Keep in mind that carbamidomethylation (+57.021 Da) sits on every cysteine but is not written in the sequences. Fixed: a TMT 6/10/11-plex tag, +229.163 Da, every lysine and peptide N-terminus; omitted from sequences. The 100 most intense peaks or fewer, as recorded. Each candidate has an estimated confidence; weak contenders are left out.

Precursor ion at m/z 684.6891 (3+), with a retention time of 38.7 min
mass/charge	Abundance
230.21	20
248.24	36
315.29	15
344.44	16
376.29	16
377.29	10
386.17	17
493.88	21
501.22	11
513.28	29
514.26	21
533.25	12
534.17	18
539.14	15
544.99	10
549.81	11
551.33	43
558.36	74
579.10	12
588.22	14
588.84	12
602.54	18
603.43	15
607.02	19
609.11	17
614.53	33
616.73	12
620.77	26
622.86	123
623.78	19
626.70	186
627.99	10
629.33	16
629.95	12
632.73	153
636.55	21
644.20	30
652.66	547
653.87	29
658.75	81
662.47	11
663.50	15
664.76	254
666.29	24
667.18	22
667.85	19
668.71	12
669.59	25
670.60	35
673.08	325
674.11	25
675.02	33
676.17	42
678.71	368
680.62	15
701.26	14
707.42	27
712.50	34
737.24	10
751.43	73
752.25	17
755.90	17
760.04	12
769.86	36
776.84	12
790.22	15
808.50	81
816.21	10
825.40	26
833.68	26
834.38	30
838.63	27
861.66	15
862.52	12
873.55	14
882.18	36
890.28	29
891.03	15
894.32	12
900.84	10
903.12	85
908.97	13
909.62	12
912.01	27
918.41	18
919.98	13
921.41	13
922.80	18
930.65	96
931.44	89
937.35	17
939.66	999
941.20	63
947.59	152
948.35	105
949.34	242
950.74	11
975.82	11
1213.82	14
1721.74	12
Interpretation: RNEKEEQENFDR
Probability: 99%
Mods: only the fixed ones
Formula: C80[13C]8H140N24[15N]2O30
Mass error: +0.8 ppm
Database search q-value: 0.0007
Neutral mass: 2051.045 Da
Order not fixed by the main ion series: N2-E3, Q7-E8, N9-F10
Annotation: y4 551.33; y9^2 712.50; y11^2 834.38; b4^2 493.88; b5^2 558.36; b6^2 622.86; b8^2 751.43; b10^2 882.18; b11^2 939.66; b11^3 626.70; b11-H2O^2 930.65; y6 or b9^2 808.50; prec-H2O^3 678.71

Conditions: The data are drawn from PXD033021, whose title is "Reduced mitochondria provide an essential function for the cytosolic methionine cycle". The sample comes from Paratrimastix pyriformis. Sample details: material: cells; tmt channels: differential centrifugation subcellular fractions (LOPIT). The digest was prepared with trypsin. Run on Orbitrap Fusion, fragmented with CID. The fragment scans are low resolution (about ±0.5 m/z).